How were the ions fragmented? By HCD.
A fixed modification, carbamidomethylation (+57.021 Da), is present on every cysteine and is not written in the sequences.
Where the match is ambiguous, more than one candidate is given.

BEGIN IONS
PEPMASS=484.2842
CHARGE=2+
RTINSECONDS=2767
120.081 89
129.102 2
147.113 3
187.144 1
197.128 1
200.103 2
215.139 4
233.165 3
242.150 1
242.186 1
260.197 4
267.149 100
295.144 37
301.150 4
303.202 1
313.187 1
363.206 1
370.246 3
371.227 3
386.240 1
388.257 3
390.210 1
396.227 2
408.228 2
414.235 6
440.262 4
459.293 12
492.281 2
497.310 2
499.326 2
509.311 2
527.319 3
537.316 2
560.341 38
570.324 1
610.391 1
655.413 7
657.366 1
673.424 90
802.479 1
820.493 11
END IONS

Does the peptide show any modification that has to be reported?
No.

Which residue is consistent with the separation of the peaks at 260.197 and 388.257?
With a residue mass of 128.059, glutamine (Q) matches the gap of 128.060.

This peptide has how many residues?
8 residues in total.

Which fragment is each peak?
147.113 y1 +K | 260.197 y2 +L | 388.257 y3 +Q | 459.293 y4 +A | 560.341 y5 +T | 673.424 y6 +L | 820.493 y7 +F | 295.144 b2 +FF | 408.228 b3 +L | 129.102 y1-H2O | 242.186 y2-H2O | 370.246 y3-H2O | 371.227 y3-NH3 | 655.413 y6-H2O | 802.479 y7-H2O | 267.149 a2 | 187.144 internal LT-CO | 197.128 internal LT-H2O | 200.103 internal AQ | 215.139 internal LT | 242.150 internal QL | 301.150 internal TAQ | 313.187 internal AQL | 414.235 internal LTAQ | 120.081 F immonium

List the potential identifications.
1. FFLTAQLK (prob. 0.99)

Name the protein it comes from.
Thrombospondin-2 (THBS2, P35442), residues 84 to 91.

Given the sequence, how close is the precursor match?
Calc. m/z 484.2842, error 0.0 ppm.

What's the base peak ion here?
What appears at m/z 267.149 is a2, namely the first 2 residues (FF), charge 1+, minus CO.